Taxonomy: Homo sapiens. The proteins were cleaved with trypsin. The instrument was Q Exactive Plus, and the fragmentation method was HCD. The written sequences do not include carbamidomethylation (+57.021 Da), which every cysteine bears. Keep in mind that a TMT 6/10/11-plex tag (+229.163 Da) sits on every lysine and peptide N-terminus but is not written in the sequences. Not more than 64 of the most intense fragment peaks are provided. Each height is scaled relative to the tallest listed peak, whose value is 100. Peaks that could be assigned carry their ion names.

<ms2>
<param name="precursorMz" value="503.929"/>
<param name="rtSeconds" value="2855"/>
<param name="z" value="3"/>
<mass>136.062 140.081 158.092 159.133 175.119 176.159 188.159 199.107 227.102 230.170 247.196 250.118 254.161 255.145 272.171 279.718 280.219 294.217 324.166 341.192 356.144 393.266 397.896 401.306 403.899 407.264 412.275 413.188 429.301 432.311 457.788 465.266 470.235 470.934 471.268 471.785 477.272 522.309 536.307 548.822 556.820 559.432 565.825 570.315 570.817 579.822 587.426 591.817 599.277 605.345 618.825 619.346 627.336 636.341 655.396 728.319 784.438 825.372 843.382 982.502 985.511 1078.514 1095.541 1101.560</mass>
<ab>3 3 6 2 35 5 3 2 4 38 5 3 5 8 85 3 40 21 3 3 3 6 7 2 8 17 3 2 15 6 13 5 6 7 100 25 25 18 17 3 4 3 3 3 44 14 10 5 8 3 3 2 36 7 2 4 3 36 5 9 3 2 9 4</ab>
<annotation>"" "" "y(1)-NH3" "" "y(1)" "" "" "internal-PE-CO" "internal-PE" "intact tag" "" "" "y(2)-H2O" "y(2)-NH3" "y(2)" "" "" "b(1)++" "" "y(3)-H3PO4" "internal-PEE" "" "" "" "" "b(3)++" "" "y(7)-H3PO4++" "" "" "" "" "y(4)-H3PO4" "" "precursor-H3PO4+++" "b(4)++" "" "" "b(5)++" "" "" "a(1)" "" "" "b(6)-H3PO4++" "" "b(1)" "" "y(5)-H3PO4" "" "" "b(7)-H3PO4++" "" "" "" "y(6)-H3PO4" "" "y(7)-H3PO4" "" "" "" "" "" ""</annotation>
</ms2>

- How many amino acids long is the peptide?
  8 amino acid residues.

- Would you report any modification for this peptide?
  Yes, the peptide bears phosphorylation on S6.

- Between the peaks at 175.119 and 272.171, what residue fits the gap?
  Gap: 97.052 | Match: proline (P) | Residue mass: 97.053

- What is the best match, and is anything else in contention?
  KPEEES[Phospho]PR, almost certain